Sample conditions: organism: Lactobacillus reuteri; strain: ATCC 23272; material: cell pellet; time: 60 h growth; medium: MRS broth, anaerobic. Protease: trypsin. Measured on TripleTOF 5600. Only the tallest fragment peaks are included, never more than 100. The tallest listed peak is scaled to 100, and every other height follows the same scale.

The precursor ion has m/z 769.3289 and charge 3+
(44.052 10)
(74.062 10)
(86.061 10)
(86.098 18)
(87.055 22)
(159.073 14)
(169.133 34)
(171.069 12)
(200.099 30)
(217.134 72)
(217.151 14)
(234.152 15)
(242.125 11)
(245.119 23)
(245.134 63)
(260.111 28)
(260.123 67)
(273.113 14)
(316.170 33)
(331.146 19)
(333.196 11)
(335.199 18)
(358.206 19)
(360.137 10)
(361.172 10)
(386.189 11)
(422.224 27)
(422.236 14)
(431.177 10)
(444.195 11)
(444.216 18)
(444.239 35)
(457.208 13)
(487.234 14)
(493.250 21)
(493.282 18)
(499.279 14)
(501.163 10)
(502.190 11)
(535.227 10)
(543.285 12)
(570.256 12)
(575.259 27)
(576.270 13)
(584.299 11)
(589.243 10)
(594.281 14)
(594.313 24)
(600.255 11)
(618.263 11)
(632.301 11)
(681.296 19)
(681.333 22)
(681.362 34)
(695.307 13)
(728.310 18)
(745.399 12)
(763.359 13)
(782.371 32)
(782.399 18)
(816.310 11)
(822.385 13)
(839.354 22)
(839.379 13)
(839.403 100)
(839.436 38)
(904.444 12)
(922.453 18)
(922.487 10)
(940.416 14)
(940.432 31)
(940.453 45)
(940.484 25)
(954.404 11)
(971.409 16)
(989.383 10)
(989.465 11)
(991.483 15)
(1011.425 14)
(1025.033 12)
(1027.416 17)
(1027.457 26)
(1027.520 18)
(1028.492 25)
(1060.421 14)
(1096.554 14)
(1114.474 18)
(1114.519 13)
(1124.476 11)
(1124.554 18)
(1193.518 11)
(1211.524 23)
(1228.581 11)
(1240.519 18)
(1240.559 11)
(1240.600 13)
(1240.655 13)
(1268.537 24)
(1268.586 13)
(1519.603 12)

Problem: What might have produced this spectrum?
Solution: IMAQMGNSSSANSSTGTSTASTSK (confidence 0.99)

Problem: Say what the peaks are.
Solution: 74.06 y(1)²⁺ +K | 234.15 y(2) +S | 335.20 y(3) +T | 422.22 y(4) +S | 493.25 y(5) +A | 594.31 y(6) +T | 681.33 y(7) +S | 782.40 y(8) +T | 839.40 y(9) +G | 940.45 y(10) +T | 1027.52 y(11) +S | 1114.52 y(12) +S | 1228.58 y(13) +N | 245.13 b(2) +IM | 316.17 b(3) +A | 444.24 b(4) +Q | 575.26 b(5) +M | 632.30 b(6) +G | 822.39 y(9)-NH3 | 922.45 y(10)-H2O | 1096.55 y(12)-H2O | 1211.52 y(13)-NH3 | 728.31 b(7)-H2O | 816.31 b(8)-NH3 | 989.38 b(10)-H2O | 1060.42 b(11)-H2O | 217.13 a(2) | 763.36 precursor-H2O³⁺ | 260.12 TGT internal | 331.15 MAQ internal | 361.17 TSTA internal | 431.18 QMGN internal | 86.10 Imm-L/I | 87.06 Imm-N | 576.27 b(5) iso1

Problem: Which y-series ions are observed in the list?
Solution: y1, y2, y3, y4, y5, y6, y7, y8, y9, y10, y11, y12 and y13.

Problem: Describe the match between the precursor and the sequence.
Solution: That is an error of -22.2 ppm, since the calculated m/z is 769.3460.

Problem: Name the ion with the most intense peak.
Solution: The signal at m/z 839.403 corresponds to y(9), namely the last 9 residues (GTSTASTSK), charge 1+.

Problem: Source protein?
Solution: Dehydratase, small subunit (Lreu_1745, A5VMB0, Limosilactobacillus reuteri), residues 12 to 35.